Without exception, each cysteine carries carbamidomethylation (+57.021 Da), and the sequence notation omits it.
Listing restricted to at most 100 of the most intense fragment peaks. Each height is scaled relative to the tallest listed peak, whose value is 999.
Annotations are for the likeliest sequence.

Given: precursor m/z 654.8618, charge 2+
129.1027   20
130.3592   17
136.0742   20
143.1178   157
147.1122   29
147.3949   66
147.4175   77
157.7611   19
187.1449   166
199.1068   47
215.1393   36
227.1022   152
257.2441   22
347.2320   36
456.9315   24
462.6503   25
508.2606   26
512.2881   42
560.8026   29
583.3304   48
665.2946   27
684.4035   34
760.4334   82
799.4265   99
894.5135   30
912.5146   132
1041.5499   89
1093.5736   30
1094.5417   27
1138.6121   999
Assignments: 129.1027 is y1-H2O, 143.1178 is a2, 147.1122 is y1, 199.1068 is PE-CO internal, 227.1022 is PE internal, 347.2320 is y3, 560.8026 is y10-H2O^2, 684.4035 is y6, 799.4265 is y7, 894.5135 is y8-H2O, 912.5146 is y8, 1041.5499 is y9, 1138.6121 is y10
Proposed peptide: AVPEIDHTVSLK
Estimated probability: 0.99
Calculated mass: 1307.7085 Da
Bond coverage: 7 of 11
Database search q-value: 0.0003
From protein: Uncharacterized protein LOC113508667 (LOC113508667, A0A7E5X2W0)
Residues: 207-218
Organism: Trichoplusia ni

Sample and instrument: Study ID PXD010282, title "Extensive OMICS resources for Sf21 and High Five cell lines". The study covers Spodoptera frugiperda and Trichoplusia ni. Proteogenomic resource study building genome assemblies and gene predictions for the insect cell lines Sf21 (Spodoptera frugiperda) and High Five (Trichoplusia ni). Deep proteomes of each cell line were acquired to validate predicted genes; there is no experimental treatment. Experimental condition: strain: High Five; material: cells; extract: tryptic peptides, high pH reversed-phase prefractionated; method: MaxQuant Andromeda peak list, HCD FTMS. Protein digestion was performed with trypsin. Charge deconvolution was applied to those fragments whose charge was readable.